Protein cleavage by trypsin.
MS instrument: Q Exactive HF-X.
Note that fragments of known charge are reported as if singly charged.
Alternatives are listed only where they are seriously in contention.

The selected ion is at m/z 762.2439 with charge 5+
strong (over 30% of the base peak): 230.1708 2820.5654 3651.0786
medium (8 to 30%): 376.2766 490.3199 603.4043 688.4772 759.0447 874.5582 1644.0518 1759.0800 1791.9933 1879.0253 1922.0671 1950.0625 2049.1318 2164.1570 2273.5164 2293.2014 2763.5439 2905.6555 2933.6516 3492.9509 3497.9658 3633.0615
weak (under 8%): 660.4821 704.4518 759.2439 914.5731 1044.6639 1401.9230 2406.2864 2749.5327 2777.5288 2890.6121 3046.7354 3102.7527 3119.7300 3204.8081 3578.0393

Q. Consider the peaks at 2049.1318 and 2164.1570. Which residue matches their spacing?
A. The spacing comes out at 115.0252. That corresponds to aspartate (D), residue mass 115.0269.

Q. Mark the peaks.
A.
230.1708	tag ion
376.2766	y1
490.3199	y2
603.4043	y3
660.4821	a2
688.4772	b2
704.4518	y4
874.5582	y6
914.5731	b4
1044.6639	y8
1401.9230	y9
1644.0518	y11
1759.0800	y12
1791.9933	b10
1879.0253	b11
1922.0671	a12
1950.0625	b12
2049.1318	b13
2164.1570	b14
2293.2014	b15
2406.2864	b16
2763.5439	b17
2820.5654	b18
2905.6555	a19
2933.6516	b19
3046.7354	b20
3119.7300	y23
3204.8081	b22

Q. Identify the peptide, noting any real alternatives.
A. [TMT6plex]-TK[TMT6plex]PESSK[TMT6plex]GC[Carbamidomethyl]ESAVDELK[TMT6plex]GILGTLNK[TMT6plex]
Match confidence: 99%